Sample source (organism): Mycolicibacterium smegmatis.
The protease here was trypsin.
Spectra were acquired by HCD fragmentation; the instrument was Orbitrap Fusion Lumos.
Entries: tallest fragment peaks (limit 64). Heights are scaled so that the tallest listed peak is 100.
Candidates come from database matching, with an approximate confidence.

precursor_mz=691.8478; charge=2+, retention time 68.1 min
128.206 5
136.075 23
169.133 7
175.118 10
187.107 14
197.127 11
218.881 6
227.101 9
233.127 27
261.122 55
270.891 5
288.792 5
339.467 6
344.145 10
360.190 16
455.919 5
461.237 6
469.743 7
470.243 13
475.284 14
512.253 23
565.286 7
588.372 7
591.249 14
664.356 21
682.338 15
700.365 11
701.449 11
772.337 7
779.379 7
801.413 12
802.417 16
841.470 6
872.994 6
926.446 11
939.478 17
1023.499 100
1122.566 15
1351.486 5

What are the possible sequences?
YPVPFDVGWFR
Reliability: near certain

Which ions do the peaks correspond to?
y1 +R	175.118
y4 +GWF	565.286
y5 +V	664.356
y6 +D	779.379
y7 +F	926.446
y8 +P	1023.499
y8(2+)	512.253
y9 +V	1122.566
b2 +YP	261.122
b3 +V	360.190
a2	233.127
int(PV-28)	169.133
int(PV)	197.127
imm(Y)	136.075

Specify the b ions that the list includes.
b2 and b3.